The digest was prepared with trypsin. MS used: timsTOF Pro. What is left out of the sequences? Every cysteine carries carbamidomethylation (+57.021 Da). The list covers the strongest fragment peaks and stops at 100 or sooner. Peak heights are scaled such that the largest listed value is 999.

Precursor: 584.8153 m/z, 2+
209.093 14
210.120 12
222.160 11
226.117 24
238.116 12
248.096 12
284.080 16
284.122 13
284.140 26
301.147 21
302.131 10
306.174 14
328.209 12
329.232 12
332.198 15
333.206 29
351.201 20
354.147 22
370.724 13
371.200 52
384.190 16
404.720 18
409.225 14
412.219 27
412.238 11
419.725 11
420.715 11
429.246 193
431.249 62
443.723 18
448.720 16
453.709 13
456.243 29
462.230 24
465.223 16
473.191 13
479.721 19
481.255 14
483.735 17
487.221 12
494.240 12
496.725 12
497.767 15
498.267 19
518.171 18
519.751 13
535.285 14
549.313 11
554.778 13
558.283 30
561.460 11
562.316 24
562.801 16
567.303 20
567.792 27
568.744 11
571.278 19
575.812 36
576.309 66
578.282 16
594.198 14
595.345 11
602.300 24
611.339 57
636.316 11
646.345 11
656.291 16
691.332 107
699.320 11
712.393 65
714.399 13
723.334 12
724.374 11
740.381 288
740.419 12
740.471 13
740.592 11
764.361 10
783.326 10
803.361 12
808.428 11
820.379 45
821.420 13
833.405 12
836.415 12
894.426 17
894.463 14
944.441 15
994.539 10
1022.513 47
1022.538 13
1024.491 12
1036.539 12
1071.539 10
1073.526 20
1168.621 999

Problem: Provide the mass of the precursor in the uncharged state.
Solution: Multiplying (m/z − 1.00728) by 2 gives a neutral mass of 1167.616 Da.

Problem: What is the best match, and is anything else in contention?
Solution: RGFHLEPGQK (very strong, 99%)

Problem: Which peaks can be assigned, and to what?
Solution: 1168.621 = parent, 740.381 = b6, 429.246 = y4, 576.309 = parent-NH3++, 712.393 = a6, 611.339 = b5, 1022.513 = b9, 575.812 = parent-H2O++, 558.283 = y5, 333.206 = a3, 412.219 = y4-NH3, 498.267 = y9-H2O++ isotope, 404.720 = y7++, 497.767 = y9-H2O++, 332.198 = y3, 306.174 = b5++, 894.463 = b8, 284.122 = int. EPG, 808.428 = y7

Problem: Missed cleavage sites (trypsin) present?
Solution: 1, after R1.

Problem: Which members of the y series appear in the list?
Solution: y3, y4, y5 and y7.